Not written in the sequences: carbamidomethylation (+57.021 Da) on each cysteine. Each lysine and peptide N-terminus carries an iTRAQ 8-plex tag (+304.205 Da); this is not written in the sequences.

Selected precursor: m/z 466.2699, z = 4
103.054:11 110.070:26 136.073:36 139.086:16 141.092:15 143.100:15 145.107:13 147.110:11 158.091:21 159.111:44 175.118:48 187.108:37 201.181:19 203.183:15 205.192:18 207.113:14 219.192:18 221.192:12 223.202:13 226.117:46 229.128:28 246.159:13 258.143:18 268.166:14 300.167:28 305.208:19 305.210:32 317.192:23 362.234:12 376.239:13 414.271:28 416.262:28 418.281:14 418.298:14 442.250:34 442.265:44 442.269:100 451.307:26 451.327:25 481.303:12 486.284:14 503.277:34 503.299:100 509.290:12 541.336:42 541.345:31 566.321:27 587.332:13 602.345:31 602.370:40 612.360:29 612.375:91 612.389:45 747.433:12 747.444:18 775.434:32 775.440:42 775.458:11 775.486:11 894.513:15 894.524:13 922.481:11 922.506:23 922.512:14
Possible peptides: {"HVAYFPQIVSVAAR": "99%"}
PTMs: only the fixed ones; Calculated monoisotopic mass: 1861.0517 Da; Precursor mass error: -0.7 ppm; Intensity explained: 55%; Backbone bonds with an ion: 11 of 13; Neutral mass: 1861.050 Da
Peak identities:
103.054 11 ?
110.070 26 immonium H
136.073 36 immonium Y
139.086 16 ?
141.092 15 ?
143.100 15 ?
145.107 13 ?
147.110 11 ?
158.091 21 y1-NH3
159.111 44 int(VS-CO)
175.118 48 y1
187.108 37 int(VS)
201.181 19 ?
203.183 15 ?
205.192 18 ?
207.113 14 ?
219.192 18 ?
221.192 12 ?
223.202 13 ?
226.117 46 int(PQ)
229.128 28 y2-NH3
246.159 13 y2
258.143 18 int(SVA)
268.166 14 ?
300.167 28 y3-NH3
305.208 19 ?
305.210 32 whole tag
317.192 23 y3
362.234 12 ?
376.239 13 ?
414.271 28 a1
416.262 28 y4
418.281 14 ?
418.298 14 ?
442.250 34 ?
442.265 44 ?
442.269 100 b1
451.307 26 ?
451.327 25 ?
481.303 12 ?
486.284 14 ?
503.277 34 ?
503.299 100 y5
509.290 12 ?
541.336 42 b2
541.345 31 ?
566.321 27 ?
587.332 13 ?
602.345 31 ?
602.370 40 y6
612.360 29 ?
612.375 91 b3
612.389 45 ?
747.433 12 ?
747.444 18 a4
775.434 32 ?
775.440 42 b4
775.458 11 ?
775.486 11 ?
894.513 15 a5
894.524 13 ?
922.481 11 ?
922.506 23 b5
922.512 14 ?

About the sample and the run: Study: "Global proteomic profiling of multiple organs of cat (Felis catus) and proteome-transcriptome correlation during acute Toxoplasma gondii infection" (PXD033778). Sample species: Felis catus. The sample: time: 7 days post-infection. Cleavage enzyme: trypsin. Note that the instrument was TripleTOF 5600.